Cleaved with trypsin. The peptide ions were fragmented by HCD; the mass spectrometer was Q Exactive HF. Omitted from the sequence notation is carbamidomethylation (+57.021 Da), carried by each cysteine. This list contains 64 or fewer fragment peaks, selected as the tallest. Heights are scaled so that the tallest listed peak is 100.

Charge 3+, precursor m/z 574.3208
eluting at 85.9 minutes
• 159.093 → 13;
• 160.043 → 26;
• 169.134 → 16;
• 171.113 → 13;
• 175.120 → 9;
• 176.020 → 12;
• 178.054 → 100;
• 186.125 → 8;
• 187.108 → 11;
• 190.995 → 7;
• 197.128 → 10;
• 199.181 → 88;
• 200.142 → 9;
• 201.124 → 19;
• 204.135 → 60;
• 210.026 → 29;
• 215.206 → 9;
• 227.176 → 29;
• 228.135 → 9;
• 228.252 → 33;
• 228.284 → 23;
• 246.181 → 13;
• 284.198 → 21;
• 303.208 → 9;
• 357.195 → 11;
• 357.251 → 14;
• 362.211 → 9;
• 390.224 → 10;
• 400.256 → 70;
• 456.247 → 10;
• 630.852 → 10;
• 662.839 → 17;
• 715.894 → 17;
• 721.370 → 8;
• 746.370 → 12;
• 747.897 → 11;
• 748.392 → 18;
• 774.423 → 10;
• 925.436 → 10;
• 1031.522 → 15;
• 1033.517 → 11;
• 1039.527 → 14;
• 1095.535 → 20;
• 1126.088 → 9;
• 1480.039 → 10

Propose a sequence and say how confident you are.
* ILGLGDLGAHGM[Oxidation]GIPVGK, near certain, 99%

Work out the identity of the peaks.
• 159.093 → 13 ?;
• 160.043 → 26 ?;
• 169.134 → 16 ?;
• 171.113 → 13 ?;
• 175.120 → 9 ?;
• 176.020 → 12 ?;
• 178.054 → 100 ?;
• 186.125 → 8 y(2)-H2O;
• 187.108 → 11 y(2)-NH3;
• 190.995 → 7 ?;
• 197.128 → 10 ?;
• 199.181 → 88 a(2);
• 200.142 → 9 ?;
• 201.124 → 19 ?;
• 204.135 → 60 y(2);
• 210.026 → 29 ?;
• 215.206 → 9 ?;
• 227.176 → 29 b(2);
• 228.135 → 9 int(GLG);
• 228.252 → 33 ?;
• 228.284 → 23 ?;
• 246.181 → 13 ?;
• 284.198 → 21 b(3);
• 303.208 → 9 y(3);
• 357.195 → 11 ?;
• 357.251 → 14 ?;
• 362.211 → 9 ?;
• 390.224 → 10 ?;
• 400.256 → 70 y(4);
• 456.247 → 10 y(9)++;
• 630.852 → 10 ?;
• 662.839 → 17 y(14)++;
• 715.894 → 17 y(16)-CH4SO++;
• 721.370 → 8 ?;
• 746.370 → 12 ?;
• 747.897 → 11 y(16)++;
• 748.392 → 18 y(16)++ isotope;
• 774.423 → 10 y(8);
• 925.436 → 10 ?;
• 1031.522 → 15 ?;
• 1033.517 → 11 ?;
• 1039.527 → 14 y(11);
• 1095.535 → 20 ?;
• 1126.088 → 9 ?;
• 1480.039 → 10 ?

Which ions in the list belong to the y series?
y2, y3, y4, y8, y9, y11, y14 and y16.